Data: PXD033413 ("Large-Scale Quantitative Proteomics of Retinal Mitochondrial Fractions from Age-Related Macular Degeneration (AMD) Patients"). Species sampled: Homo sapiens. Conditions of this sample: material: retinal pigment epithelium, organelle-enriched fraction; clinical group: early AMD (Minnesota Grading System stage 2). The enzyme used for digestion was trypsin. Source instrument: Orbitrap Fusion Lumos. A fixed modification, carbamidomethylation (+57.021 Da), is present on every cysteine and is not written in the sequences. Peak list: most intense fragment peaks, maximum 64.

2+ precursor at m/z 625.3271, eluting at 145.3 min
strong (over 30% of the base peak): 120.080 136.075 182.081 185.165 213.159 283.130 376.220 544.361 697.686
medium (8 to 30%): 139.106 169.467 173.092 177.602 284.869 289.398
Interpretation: VLYLPSFFTY (80%); none of these (20%)
Ions assigned: 120.080 (immonium F), 136.075 (immonium Y), 182.081 (y1), 185.165 (a2), 213.159 (b2), 283.130 (y2), 376.220 (b3)